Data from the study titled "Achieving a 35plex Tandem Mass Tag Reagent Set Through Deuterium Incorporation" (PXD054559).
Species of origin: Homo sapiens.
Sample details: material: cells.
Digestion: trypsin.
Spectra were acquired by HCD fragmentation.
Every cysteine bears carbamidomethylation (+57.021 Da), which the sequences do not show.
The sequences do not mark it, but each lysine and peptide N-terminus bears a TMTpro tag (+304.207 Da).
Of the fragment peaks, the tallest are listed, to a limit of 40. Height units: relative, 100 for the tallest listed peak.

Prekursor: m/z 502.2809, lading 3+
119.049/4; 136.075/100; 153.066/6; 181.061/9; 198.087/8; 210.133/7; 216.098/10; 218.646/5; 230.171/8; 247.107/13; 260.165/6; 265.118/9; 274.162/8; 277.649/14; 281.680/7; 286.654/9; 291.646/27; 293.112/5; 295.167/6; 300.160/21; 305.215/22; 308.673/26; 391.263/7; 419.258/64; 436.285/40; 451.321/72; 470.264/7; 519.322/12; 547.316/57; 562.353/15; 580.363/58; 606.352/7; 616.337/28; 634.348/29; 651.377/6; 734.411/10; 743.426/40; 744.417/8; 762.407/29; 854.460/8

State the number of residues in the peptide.
7 amino acid residues.

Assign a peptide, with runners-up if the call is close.
NQSQYEK (0.99)

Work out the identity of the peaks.
136.075 → imm. Y
451.321 → y1+
419.258 → b1+
580.363 → y2+
547.316 → b2+
743.426 → y3+
762.407 → b4+
634.348 → b3+
616.337 → b3-H2O+
305.215 → intact tag
562.353 → y2-H2O+
519.322 → a2+
734.411 → a4+
216.098 → int(QS)
265.118 → int(YE-CO)
854.460 → y4-NH3+
198.087 → int(QS-H2O)
606.352 → a3+
281.680 → y2-H2O++
391.263 → a1+
293.112 → int(YE)

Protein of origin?
Kinesin-like protein KIF21A (KIF21A, Q7Z4S6), residues 748 to 754.

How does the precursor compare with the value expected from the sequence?
The theoretical value, m/z 502.2799, yields a relative error of +2.0 ppm.

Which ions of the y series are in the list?
y1, y2 and y3.